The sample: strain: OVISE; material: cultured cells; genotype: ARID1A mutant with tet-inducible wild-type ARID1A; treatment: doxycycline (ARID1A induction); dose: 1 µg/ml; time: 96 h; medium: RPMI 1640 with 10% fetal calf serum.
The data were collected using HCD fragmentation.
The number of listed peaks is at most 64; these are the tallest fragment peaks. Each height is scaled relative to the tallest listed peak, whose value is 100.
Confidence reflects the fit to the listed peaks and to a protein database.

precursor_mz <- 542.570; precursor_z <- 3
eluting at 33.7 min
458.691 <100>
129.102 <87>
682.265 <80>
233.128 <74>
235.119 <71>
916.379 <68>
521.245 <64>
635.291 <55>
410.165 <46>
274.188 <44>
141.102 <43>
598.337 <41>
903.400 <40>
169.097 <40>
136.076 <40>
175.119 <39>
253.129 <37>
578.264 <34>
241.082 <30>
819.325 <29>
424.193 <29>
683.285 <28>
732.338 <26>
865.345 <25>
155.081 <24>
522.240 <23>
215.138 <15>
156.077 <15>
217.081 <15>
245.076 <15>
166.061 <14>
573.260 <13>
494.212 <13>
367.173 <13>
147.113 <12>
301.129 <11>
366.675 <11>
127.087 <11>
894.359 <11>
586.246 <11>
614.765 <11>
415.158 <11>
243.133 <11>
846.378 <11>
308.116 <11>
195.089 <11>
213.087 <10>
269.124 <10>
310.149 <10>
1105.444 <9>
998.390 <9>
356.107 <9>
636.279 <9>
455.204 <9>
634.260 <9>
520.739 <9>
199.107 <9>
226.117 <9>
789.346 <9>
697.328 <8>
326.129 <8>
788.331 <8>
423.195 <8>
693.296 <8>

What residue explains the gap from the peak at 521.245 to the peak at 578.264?
A difference of 57.019 is observed; it matches glycine (G), residue mass 57.021.

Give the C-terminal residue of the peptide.
Histidine, H.

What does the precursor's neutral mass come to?
1624.688 Da, the result of (m/z minus 1.00728) times 3.

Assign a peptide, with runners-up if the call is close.
PYHGMHGGGPGGPGGGPH, 99%

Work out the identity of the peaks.
156.077: y1, 253.129: y2, 310.149: y3, 367.173: y4, 424.193: y5, 521.245: y6, 578.264: y7, 635.291: y8, 732.338: y9, 366.675: y9 2+, 846.378: y11, 903.400: y12, 520.739: y13 2+, 614.765: y15 2+, 683.285: y16 2+, 455.204: b4, 586.246: b5, 894.359: b9, 1105.444: b12, 235.119: y2-H2O, 819.325: b8-H2O, 410.165: b8-H2O 2+, 233.128: a2, 269.124: int GGGP, 326.129: int HGM, 423.195: int PGGPGG, 136.076: imm Y

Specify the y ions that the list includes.
y1, y2, y3, y4, y5, y6, y7, y8, y9, y11, y12, y13, y15 and y16.

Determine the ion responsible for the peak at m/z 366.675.
Ion y9 2+ is the peak at m/z 366.675: the last 9 residues (PGGPGGGPH), charge 2+.